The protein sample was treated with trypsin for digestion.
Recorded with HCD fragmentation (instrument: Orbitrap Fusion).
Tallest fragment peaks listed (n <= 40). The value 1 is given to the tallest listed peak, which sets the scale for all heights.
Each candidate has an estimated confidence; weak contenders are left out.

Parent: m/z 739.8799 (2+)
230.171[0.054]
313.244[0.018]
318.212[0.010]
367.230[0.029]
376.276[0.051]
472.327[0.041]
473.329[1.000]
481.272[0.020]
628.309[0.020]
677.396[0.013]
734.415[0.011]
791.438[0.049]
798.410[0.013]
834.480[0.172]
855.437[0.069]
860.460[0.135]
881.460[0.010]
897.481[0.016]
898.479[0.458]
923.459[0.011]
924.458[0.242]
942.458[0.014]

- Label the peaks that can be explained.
  * 376.276 = y1 +K(+229.16)
* 473.329 = y2 +P
* 367.230 = b1 +(+229.16)-H
* 481.272 = b2 +N
* 628.309 = b3 +M(+15.99)
* 798.410 = b5 +LG
* 855.437 = b6 +G
* 677.396 = b4-CH4SO
* 734.415 = b5-CH4SO
* 791.438 = b6-CH4SO
* 230.171 = cleaved tag

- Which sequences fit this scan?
  (+229.16)-HNM(+15.99)LGGC(+47.98)PK(+229.16) (90%)

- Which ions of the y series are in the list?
  y1 and y2.